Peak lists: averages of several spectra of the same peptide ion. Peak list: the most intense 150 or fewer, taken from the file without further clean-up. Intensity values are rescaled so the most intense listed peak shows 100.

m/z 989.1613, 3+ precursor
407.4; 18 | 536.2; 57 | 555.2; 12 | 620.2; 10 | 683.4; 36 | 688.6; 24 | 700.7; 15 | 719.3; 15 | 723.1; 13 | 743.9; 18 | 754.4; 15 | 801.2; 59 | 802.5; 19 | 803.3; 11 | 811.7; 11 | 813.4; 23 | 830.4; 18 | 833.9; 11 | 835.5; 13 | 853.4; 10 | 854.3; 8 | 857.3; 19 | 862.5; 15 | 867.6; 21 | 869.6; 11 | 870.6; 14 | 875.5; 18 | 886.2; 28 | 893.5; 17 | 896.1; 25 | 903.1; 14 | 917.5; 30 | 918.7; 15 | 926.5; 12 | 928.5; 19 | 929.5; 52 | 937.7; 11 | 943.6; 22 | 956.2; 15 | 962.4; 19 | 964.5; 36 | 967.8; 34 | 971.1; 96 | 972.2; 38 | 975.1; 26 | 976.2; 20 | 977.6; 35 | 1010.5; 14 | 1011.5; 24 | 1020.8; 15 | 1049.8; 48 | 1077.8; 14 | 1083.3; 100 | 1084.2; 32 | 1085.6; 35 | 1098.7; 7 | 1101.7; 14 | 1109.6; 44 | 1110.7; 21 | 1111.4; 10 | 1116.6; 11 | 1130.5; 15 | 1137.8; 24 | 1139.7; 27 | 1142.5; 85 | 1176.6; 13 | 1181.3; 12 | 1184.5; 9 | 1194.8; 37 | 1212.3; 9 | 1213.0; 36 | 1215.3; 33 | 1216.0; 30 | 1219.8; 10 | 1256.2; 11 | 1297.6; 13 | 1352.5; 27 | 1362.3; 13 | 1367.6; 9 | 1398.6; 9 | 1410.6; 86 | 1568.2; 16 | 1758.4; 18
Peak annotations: 407.4 y3 | 536.2 y4 | 683.4 y5 | 754.4 y6 | 1137.8 y10 | 1194.8 y11 | 1398.6 y13 | 835.5 y16²⁺ | 928.5 y18²⁺ | 1083.3 y21²⁺ | 1139.7 y22²⁺ | 1213.0 y23²⁺ | 1352.5 y25²⁺ | 801.2 b6 | 1011.5 b8 | 1367.6 b12 | 943.6 b18²⁺ | 1049.8 b20²⁺ | 1142.5 b22²⁺ | 1215.3 b23²⁺ | 1410.6 b26²⁺ | 1176.6 y11-H2O
Leading candidate: YVDYFLPIVADAEAGFGGVLNAFELM(+15.99)K (99%)
Modified residues: oxidation on M26 | Chemical formula: C140H205N29O40S | Calculated monoisotopic mass: 2964.4619 Da | Intensity explained: 40% | Bonds covered: 18 of 26 | From protein: Isocitrate lyase (aceA, P0A9G6) | Location: 147-173 | Residues whose order the peaks leave open: Y1-V2, D3-Y4, P7-I8, A10-D11, E13-A14, G15-F16, V19-L20, L25-M26

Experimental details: In terms of species, the sample is from Escherichia coli. These are CID spectra. Fragment m/z values are accurate only to about 0.5.